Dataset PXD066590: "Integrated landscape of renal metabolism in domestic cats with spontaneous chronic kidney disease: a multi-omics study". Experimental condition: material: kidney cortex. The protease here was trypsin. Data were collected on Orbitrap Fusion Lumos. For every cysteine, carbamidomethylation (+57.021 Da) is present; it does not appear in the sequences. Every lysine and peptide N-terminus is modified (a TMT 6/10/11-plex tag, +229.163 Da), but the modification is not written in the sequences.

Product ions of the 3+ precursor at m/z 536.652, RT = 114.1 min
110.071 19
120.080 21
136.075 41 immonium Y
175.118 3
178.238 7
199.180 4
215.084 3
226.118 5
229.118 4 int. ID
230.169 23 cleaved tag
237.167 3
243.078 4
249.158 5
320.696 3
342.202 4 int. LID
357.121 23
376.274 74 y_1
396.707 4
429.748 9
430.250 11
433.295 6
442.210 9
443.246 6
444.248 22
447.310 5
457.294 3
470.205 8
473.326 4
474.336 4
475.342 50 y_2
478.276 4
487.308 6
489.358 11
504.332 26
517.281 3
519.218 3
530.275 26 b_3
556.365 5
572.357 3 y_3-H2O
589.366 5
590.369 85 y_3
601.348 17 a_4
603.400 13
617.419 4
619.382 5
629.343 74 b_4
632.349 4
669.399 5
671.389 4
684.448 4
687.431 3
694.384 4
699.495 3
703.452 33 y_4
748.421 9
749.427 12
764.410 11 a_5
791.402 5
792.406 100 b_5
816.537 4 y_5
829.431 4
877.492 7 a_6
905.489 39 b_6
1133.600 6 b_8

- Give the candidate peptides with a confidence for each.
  {"ENGVYLIDVK": "high, 99%"}

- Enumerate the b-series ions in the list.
  b3, b4, b5, b6 and b8.

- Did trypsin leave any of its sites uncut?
  No missed cleavages.

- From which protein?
  Calponin-homology (CH) domain-containing protein (FLNA, A0ABI7VSR4), residues 2396 to 2405.